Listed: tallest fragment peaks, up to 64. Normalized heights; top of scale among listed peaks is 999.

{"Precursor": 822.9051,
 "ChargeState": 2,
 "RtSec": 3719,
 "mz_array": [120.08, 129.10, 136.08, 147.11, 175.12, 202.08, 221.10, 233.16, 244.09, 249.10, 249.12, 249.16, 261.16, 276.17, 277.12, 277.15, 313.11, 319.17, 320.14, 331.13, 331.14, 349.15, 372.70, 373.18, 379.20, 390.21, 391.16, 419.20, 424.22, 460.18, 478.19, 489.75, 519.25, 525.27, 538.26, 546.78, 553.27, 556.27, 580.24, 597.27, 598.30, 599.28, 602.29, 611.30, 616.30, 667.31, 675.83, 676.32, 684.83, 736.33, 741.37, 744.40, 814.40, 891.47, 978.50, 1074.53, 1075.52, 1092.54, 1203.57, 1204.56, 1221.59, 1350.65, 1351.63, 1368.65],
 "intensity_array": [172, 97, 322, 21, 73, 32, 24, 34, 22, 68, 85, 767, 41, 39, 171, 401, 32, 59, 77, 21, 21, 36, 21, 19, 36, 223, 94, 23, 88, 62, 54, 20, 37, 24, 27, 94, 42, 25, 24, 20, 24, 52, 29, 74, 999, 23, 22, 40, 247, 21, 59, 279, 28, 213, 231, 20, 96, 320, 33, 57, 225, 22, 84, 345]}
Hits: {"YIFENSFKPEAGSR": "99%"}
Elemental formula: C75H109N19O23; Share of listed intensity explained: 93%; From protein: Collagen alpha-1(XIV) chain (COL14A1, Q05707); Protein positions: 243-256; Organism: Homo sapiens
Annotated peaks: y6 616.30 | a2 249.16 | b2 277.15 | y12 1368.65 | imm. Y 136.08 | y10 1092.54 | y7 744.40 | y12^2 684.83 | y9 978.50 | y11 1221.59 | y4 390.21 | y8 891.47 | imm. F 120.08 | int(FE) 277.12 | y10-NH3 1075.52 | y10^2 546.78 | int(FEN) 391.16 | b3 424.22 | int(FE-CO) 249.12 | y12-NH3 1351.63 | y11^2 611.30 | y1 175.12 | y3 319.17 | y13^2 741.37 | y11-NH3 1204.56 | int(FENS) 478.19 | y6-NH3 599.28 | b4 553.27 | int(IF) 261.16 | y12-NH3^2 676.32 | int(FK) 276.17 | y5 519.25 | int(NSF) 349.15 | int(IF-CO) 233.16 | y11-H2O 1203.57 | int(ENS-H2O) 313.11 | int(NS) 202.08 | y11-H2O^2 602.29 | precursor-NH3^2 814.40 | y10-NH3^2 538.26 | a4 525.27 | y6-H2O 598.30 | b5 667.31 | y12-H2O 1350.65 | y12-H2O^2 675.83 | int(EN) 244.09 | int(NSF-H2O) 331.14 | b6-H2O 736.33 | int(ENS) 331.13 | y7^2 372.70 | y9^2 489.75 | y10-H2O 1074.53 | y4-NH3 373.18

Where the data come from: Sample: Homo sapiens. The sample: clinical group: histologically normal; time: fetal; material: placenta; extract: basic reversed-phase peptide fractionation; method: basic reversed-phase fractionation, LTQ Orbitrap Elite; fraction: 17. Fragmentation: HCD.